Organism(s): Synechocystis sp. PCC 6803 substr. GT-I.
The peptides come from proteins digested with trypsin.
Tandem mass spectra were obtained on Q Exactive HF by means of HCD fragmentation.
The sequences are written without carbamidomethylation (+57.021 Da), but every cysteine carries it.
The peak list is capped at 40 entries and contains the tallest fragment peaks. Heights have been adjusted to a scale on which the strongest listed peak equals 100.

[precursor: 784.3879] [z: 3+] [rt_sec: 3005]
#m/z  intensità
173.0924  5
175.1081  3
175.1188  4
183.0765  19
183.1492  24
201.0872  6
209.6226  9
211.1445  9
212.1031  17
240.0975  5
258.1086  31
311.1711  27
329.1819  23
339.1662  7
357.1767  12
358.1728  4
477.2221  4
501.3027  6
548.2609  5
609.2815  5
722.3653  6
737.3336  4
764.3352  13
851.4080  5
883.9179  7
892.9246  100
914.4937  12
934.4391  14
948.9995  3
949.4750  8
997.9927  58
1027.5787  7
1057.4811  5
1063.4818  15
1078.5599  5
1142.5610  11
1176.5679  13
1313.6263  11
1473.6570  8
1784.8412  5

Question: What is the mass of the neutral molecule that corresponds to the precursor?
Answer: In daltons, 2350.142, from (m/z − 1.00728) × 3.

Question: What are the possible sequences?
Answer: EAGVPIPTLCHLEGISEAAACR (prob. 99%)

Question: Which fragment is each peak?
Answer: 173.09 a2 | 175.12 y1 | 183.08 b2-H2O | 183.15 internal PI-CO | 201.09 b2 | 211.14 internal PI | 240.10 b3-H2O | 258.11 b3 | 329.18 a4 | 339.17 b4-H2O | 357.18 b4 | 477.22 y4 | 548.26 y5 | 609.28 internal PTLCH | 722.37 internal PTLCHL | 737.33 y13²⁺ | 764.34 y7 | 883.92 y16-H2O²⁺ | 892.92 y16²⁺ | 934.44 y9 | 949.48 y17²⁺ | 997.99 y18²⁺ | 1063.48 y10 | 1176.57 y11 | 1313.63 y12 | 1473.66 y13 | 1784.84 y16

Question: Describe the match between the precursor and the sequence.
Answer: With a calculated m/z of 784.3876, the error comes to +0.4 ppm.

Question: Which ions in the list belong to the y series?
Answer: y1, y4, y5, y7, y9, y10, y11, y12, y13, y16, y17 and y18.

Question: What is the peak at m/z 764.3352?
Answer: m/z 764.3352, ion y7, the last 7 residues (SEAAACR), charge 1+.